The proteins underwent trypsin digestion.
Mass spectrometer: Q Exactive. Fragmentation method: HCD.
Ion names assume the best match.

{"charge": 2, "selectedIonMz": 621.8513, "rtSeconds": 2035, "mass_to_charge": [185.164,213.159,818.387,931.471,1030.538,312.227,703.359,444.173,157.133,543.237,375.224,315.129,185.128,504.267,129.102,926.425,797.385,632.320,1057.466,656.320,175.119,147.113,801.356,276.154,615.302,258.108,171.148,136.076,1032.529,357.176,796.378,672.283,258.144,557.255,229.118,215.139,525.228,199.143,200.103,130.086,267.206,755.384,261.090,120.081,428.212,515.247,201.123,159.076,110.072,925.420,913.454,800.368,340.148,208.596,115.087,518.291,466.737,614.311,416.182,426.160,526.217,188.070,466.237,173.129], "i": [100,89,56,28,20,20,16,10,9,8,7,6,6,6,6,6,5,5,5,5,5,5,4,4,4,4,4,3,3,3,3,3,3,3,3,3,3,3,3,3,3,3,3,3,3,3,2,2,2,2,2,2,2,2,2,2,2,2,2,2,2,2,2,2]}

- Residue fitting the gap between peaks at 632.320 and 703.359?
  Gap 71.039: alanine (A), residue mass 71.037.

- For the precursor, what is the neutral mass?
  By the relation M = (m/z − 1.00728) × 2, M is 1241.688 Da.

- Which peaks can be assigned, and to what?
  147.113 is y1, 276.154 is y2, 375.224 is y3, 504.267 is y4, 632.320 is y5, 703.359 is y6, 818.387 is y7, 931.471 is y8, 466.237 is y8^2, 1030.538 is y9, 213.159 is b2, 312.227 is b3, 129.102 is y1-18, 130.086 is y1-17, 258.144 is y2-18, 614.311 is y5-18, 615.302 is y5-17, 801.356 is y7-17, 913.454 is y8-18, 185.164 is a2, 171.148 is int VV-28, 199.143 is int VV, 200.103 is int AQ, 201.123 is int LN(deam)-28, 229.118 is int LN(deam), 258.108 is int QE, 315.129 is int N(deam)AQ, 357.176 is int QEV, 428.212 is int LN(deam)AQ, 444.173 is int N(deam)AQE, 466.737 is y8^2 13C

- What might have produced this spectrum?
  LVVLN(deam)AQEVEK - 0.99

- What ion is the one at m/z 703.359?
  The m/z 703.359 peak is y6, meaning the last 6 residues (AQEVEK), charge 1+.

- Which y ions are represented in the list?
  y1, y2, y3, y4, y5, y6, y7, y8 and y9.

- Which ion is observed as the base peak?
  The ion at m/z 185.164 is a2, corresponding to the first 2 residues (LV), charge 1+, minus CO.

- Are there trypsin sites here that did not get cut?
  Missed sites: 0.